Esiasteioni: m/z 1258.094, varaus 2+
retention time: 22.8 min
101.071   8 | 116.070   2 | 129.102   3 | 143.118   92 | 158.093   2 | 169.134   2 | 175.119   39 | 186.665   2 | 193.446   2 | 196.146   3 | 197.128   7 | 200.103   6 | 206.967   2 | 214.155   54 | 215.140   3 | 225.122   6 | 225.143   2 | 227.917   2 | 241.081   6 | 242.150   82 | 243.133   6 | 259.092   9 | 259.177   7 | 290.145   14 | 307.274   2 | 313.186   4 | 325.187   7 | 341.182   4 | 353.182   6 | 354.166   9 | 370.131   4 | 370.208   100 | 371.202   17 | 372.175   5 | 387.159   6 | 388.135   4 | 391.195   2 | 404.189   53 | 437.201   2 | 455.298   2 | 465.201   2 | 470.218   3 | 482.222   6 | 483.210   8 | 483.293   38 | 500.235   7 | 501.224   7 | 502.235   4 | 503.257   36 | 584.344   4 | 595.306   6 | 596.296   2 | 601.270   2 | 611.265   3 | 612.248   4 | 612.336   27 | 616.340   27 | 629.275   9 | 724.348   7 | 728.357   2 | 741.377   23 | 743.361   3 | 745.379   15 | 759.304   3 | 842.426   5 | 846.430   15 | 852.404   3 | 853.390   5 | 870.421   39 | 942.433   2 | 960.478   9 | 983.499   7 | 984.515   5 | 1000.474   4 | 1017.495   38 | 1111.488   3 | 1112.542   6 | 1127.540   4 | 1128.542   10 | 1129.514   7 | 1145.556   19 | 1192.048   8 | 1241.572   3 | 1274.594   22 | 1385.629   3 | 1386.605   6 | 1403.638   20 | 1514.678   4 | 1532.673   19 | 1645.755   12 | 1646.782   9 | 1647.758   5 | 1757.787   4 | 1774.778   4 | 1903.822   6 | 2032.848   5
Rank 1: (cam)-IAQLEEELEEEQGNTELVNDR (0.70)
Peak labels: 101.071 (immonium Q), 143.118 (a(1)), 158.093 (y(1)-NH3), 175.119 (y(1)), 200.103 (int AQ), 214.155 (a(2)), 215.140 (int LE-CO), 225.122 (int LE-H2O), 241.081 (int EE-H2O), 242.150 (b(2)), 243.133 (int LE), 259.092 (int EE), 290.145 (y(2)), 313.186 (int AQL), 353.182 (b(3)-NH3), 354.166 (int LEE-H2O), 370.208 (b(3)), 372.175 (int LEE), 387.159 (y(3)-NH3), 388.135 (int EEE), 404.189 (y(3)), 455.298 (a(4)), 483.293 (b(4)), 500.235 (int QLEE), 503.257 (y(4)), 584.344 (a(5)), 595.306 (b(5)-NH3), 612.336 (b(5)), 616.340 (y(5)), 724.348 (b(6)-NH3), 728.357 (y(6)-NH3), 741.377 (b(6)), 745.379 (y(6)), 842.426 (a(7)), 846.430 (y(7)), 852.404 (b(7)-H2O), 853.390 (b(7)-NH3), 870.421 (b(7)), 960.478 (y(8)), 983.499 (b(8)), 1000.474 (y(9)-NH3), 1017.495 (y(9)), 1112.542 (b(9)), 1127.540 (y(10)-H2O), 1128.542 (y(10)-NH3), 1145.556 (y(10)), 1241.572 (b(10)), 1274.594 (y(11)), 1385.629 (y(12)-H2O), 1386.605 (y(12)-NH3), 1403.638 (y(12)), 1514.678 (y(13)-H2O), 1532.673 (y(13)), 1645.755 (y(14)), 1757.787 (y(15)-NH3), 1903.822 (y(16))

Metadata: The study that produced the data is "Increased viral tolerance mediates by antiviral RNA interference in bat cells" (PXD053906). The specimen is from Pteropus alecto. Sample details: strain: PaKi (bat kidney cell line); material: cell lysate immunoprecipitate; treatment: Sindbis virus (SINV-GFP) infection; dose: MOI 0.5; time: 24 h post infection; extract: J2 anti-dsRNA antibody pull-down. Protease for the digest: trypsin. Acquired on Q Exactive HF with HCD.